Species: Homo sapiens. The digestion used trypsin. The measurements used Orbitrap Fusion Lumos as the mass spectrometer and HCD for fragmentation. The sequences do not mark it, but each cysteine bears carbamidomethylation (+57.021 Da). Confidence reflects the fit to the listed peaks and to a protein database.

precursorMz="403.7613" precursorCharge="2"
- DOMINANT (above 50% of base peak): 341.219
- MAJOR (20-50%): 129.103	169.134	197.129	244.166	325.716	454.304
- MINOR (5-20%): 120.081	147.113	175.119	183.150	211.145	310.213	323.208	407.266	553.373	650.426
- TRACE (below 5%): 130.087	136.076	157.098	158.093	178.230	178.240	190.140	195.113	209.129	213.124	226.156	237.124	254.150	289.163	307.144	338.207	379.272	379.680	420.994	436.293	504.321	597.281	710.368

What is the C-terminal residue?
Lysine, K.

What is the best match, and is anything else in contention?
[+43.0058]-LPVLPPK [fairly confident, 90%]

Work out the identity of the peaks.
m/z 341.219: y3
m/z 169.134: int PV-CO
m/z 454.304: y4
m/z 325.716: y6++
m/z 129.103: a1
m/z 197.129: int PV
m/z 244.166: y2
m/z 310.213: int PVL
m/z 407.266: int PVLP
m/z 650.426: y6
m/z 211.145: int LP
m/z 553.373: y5
m/z 147.113: y1
m/z 183.150: int LP-CO
m/z 323.208: y3-H2O
m/z 157.098: b1
m/z 130.087: y1-NH3
m/z 226.156: a2
m/z 504.321: int PVLPP
m/z 254.150: b2
m/z 195.113: int PP
m/z 436.293: y4-H2O

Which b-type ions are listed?
b1 and b2.